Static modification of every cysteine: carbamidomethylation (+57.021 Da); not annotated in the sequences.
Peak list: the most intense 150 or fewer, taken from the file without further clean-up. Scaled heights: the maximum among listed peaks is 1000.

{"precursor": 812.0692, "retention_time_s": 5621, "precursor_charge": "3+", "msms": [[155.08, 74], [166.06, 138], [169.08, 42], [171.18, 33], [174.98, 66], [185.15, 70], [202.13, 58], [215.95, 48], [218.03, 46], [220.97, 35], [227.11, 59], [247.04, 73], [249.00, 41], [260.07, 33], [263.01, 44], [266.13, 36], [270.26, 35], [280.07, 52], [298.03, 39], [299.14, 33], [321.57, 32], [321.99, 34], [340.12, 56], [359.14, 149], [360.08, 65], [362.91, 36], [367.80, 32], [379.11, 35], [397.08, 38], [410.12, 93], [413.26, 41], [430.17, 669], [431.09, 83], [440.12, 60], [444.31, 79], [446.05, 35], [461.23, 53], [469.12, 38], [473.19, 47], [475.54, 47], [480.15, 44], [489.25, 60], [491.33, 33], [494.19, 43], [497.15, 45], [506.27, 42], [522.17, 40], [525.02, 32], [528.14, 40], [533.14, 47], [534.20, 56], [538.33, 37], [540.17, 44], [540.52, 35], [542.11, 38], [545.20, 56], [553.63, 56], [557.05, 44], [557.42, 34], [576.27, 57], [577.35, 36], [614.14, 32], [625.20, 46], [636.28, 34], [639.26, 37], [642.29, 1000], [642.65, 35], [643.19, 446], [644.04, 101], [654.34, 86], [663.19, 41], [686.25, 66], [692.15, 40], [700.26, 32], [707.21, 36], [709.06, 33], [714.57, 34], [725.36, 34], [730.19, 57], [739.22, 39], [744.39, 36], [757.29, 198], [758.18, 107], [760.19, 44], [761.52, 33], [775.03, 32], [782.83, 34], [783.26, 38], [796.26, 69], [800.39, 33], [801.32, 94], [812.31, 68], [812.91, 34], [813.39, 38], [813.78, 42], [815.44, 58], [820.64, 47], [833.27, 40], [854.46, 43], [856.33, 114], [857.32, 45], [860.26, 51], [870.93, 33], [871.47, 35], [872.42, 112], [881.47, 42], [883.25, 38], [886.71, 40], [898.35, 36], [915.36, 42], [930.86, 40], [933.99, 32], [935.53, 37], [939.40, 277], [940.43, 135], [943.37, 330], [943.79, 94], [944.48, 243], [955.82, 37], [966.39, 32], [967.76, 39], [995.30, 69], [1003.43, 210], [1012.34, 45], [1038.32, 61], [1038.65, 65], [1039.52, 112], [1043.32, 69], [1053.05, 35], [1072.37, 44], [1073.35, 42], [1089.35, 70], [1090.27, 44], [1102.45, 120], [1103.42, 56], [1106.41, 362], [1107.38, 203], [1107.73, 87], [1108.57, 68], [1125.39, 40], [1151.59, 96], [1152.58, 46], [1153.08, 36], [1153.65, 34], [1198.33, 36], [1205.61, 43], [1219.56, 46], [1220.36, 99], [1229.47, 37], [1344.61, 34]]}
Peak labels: 174.98 y1 +R, 359.14 y3 +PS, 430.17 y4 +A, 545.20 y5 +D, 642.29 y6 +P, 757.29 y7 +D, 856.33 y8 +V, 1003.43 y9 +M(+15.99), 1102.45 y10 +V, 939.40 y17^2+, 686.25 b6, 801.32 b7 +D, 872.42 b8 +A, 943.37 b9 +A, 1106.41 b10 +Y, 1219.56 b11 +I, 431.09 y4 isotope, 758.18 y7 isotope, 857.32 y8 isotope, 1103.42 y10 isotope, 1107.38 b10 isotope
Likeliest peptide: FPQALEDAAYILVM(+15.99)VDPDAPSR (99%)
Modifications: oxidation on M14
Elemental formula: C109H168N26O35S
Theoretical neutral mass: 2433.1886 Da
Precursor error: -1.2 ppm
Order taken from the database: F1-L5, P20-S21

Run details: The protease here was trypsin. The fragmentation method was HCD. Fragments were measured at unit resolution, so match them within 0.5 m/z.